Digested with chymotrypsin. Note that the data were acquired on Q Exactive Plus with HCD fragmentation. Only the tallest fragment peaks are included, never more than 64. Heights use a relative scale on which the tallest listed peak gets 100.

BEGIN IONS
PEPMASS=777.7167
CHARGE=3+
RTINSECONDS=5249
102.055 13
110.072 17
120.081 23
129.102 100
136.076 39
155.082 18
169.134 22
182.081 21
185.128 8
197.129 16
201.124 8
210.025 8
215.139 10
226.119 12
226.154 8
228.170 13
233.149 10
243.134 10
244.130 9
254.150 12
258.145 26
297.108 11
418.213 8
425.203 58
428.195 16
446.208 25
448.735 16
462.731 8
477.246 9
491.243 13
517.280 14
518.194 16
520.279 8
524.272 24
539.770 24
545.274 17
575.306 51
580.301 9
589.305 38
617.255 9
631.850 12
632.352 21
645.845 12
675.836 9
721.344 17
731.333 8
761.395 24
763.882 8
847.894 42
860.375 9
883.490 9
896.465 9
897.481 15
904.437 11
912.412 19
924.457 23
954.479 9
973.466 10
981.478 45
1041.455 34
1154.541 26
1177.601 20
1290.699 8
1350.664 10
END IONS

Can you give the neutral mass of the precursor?
That works out to 2330.128 Da: (m/z − 1.00728) × 3.

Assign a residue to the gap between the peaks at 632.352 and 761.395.
The spacing comes out at 129.043. That corresponds to glutamate (E), residue mass 129.043.

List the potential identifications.
RAKFEEYGPVIEC(cam)DIVKDY
P(correct): 0.99

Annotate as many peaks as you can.
182.081 -> y1 | 297.108 -> y2 | 425.203 -> y3 | 524.272 -> y4 | 912.412 -> y7 | 1041.455 -> y8 | 1154.541 -> y9 | 1350.664 -> y11 | 675.836 -> y11^2+ | 632.352 -> b5 | 761.395 -> b6 | 924.457 -> b7 | 462.731 -> b7^2+ | 981.478 -> b8 | 491.243 -> b8^2+ | 539.770 -> b9^2+ | 1177.601 -> b10 | 589.305 -> b10^2+ | 645.845 -> b11^2+ | 847.894 -> b14^2+ | 904.437 -> b15^2+ | 580.301 -> b10-H2O^2+ | 896.465 -> a7 | 155.082 -> internal-GP | 169.134 -> internal-PV-CO | 197.129 -> internal-PV | 215.139 -> internal-IE-CO | 228.170 -> internal-VK | 243.134 -> internal-IE | 244.130 -> internal-KD | 254.150 -> internal-GPV | 518.194 -> internal-IEC(cam)D | 102.055 -> immonium E | 120.081 -> immonium F | 136.076 -> immonium Y

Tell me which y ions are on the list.
y1, y2, y3, y4, y7, y8, y9 and y11.